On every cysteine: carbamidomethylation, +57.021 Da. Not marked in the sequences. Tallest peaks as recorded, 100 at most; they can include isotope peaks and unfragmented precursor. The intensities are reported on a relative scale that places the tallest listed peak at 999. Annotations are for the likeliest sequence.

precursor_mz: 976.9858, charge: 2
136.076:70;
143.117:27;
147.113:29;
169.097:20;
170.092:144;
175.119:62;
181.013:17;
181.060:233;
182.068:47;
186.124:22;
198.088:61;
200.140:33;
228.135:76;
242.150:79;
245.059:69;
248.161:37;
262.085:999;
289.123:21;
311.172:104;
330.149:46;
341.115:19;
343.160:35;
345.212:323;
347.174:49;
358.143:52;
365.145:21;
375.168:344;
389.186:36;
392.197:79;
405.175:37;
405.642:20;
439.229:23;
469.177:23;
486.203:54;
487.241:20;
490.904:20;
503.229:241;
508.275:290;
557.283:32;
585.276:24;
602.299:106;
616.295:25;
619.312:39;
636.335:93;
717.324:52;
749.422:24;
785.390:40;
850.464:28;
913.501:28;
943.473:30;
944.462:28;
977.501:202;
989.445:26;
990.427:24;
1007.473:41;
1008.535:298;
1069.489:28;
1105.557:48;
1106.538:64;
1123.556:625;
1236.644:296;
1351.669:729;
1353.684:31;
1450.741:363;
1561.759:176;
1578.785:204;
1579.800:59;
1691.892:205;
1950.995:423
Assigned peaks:
262.085,b2
1351.669,y12
1123.556,y10
1450.741,y13
375.168,b3
345.212,y3
1008.535,y9
1236.644,y11
508.275,y4
503.229,b4
1691.892,y15
1578.785,y14
1561.759,y14-17
602.299,b5
311.172,b3-64
636.335,y5
242.150,internal IQ
228.135,internal QV
136.076,imm. Y
245.059,b2-17
1106.538,y10-17
198.088,b2-64
1579.800,y14 iso1
486.203,b4-17
717.324,b6
358.143,b3-17
347.174,a3
1105.557,y10-18
619.312,y5-17
248.161,y2
389.186,internal M[+15.9949]IQ
343.160,internal QVD
200.140,internal QV-28
147.113,y1
850.464,y7
749.422,y6
585.276,b5-17
439.229,b4-64
Leading candidate: NM[+15.9949]IQVDLN[+0.9840]GTTLQYPTK
P(correct): 0.99
Modifications: oxidation on M2 and deamidation on N8
Theoretical neutral mass: 1951.9561 Da
Bond coverage: 14 of 16
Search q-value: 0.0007
Protein match: Small ribosomal subunit protein uS5 (rpsE, Q9HWF2)
Protein positions: 71-87
Measured neutral mass: 1951.957 Da

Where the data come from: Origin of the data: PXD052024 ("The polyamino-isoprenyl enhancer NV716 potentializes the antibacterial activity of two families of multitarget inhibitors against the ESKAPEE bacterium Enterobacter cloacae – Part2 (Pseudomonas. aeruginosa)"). Taxon: Pseudomonas aeruginosa BWHPSA046. The sample: strain: PAO1; material: total cell lysate; extract: streptavidin enrichment of desthiobiotin-clicked proteins. Digested with trypsin. MS used: Q Exactive Plus. The software merged each recognised isotope cluster into one peak at charge 1.